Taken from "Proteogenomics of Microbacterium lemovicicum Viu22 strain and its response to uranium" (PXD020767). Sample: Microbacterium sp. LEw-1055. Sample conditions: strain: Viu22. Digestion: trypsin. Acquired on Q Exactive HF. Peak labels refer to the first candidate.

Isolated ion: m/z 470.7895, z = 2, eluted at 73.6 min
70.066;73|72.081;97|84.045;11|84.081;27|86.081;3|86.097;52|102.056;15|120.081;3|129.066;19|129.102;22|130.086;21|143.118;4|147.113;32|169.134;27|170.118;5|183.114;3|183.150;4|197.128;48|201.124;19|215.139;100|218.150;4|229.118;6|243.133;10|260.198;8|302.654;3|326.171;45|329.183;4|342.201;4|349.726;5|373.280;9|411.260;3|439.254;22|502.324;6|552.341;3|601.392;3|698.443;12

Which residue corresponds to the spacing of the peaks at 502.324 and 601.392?
Here the gap is 99.068, a match for valine (V) with its residue mass of 99.068.

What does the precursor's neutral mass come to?
Result 939.564 Da; calc: (m/z − 1.00728) × 2.

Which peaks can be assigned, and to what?
y1 +K 147.11
y2 +L 260.20
y3 +I 373.28
y4 +E 502.32
y5 +V 601.39
y6 +P 698.44
y6^2+ 349.73
b2 +EI 243.13
b4 +PV 439.25
y1-H2O 129.10
y1-NH3 130.09
a1 102.06
a2 215.14
a4 411.26
internal-PV-CO 169.13
internal-PV 197.13
internal-VE-CO 201.12
internal-VE 229.12
internal-PVE 326.17
internal-VEI 342.20
internal-PVEIL 552.34
imm. P 70.07
imm. V 72.08
imm. E-H2O 84.05
imm. K-NH3 84.08
imm. L/I 86.10

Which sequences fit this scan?
EIPVEILK
Estimated confidence: 0.99
Alternative assignments: none

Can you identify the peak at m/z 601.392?
The peak at m/z 601.392 comes from y5, that is, the last 5 residues (VEILK), charge 1+.

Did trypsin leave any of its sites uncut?
None were missed.

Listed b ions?
b2 and b4.